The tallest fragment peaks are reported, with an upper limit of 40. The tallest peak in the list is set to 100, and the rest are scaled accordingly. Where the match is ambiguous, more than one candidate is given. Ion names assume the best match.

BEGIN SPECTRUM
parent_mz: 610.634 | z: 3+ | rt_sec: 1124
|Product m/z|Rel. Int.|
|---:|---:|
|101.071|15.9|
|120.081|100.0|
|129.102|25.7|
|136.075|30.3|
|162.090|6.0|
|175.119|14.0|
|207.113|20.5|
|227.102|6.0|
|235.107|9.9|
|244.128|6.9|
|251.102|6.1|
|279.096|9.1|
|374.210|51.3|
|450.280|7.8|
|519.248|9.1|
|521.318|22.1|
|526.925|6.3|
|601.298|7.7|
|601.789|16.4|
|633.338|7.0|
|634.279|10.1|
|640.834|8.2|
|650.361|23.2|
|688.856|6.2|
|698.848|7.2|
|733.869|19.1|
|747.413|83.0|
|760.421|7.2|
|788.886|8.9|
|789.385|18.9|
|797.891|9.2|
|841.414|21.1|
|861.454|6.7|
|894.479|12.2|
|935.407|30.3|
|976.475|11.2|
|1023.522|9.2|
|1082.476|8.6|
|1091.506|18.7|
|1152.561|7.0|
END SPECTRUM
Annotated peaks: imm Q (101.071) | imm F (120.081) | y1 (175.119) | a2 (207.113) | int(PE) (227.102) | b2 (235.107) | int(DK) (244.128) | y6^2+ (374.210) | y3 (450.280) | y4 (521.318) | y5-NH3 (633.338) | y10^2+ (640.834) | y5 (650.361) | y12^2+ (733.869) | y6 (747.413) | y13-H2O^2+ (788.886) | y13-NH3^2+ (789.385) | y13^2+ (797.891) | y14^2+ (841.414) | y7 (894.479) | b8 (935.407) | y8 (1023.522) | b9 (1082.476) | y9 (1152.561)
What it could be:
1) FSQADKEEFPEAFKR as its M+1 isotope (0.90)
Modified residues: none
Chemical formula: C83H121N21O26
Explained intensity: 74%
Bond coverage: 12 of 14
Measured neutral mass: 1828.880 Da (M+1 peak)

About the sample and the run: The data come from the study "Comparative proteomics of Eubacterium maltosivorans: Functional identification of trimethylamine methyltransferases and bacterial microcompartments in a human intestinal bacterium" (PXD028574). The sample was prepared from Eubacterium maltosivorans. Conditions of this sample: material: cells; medium: basal medium with 2.5 g/L peptone and 2.5 g/L yeast extract; time: late exponential phase. Proteolysis: trypsin. Instrument and fragmentation method: Orbitrap Exploris 480, HCD.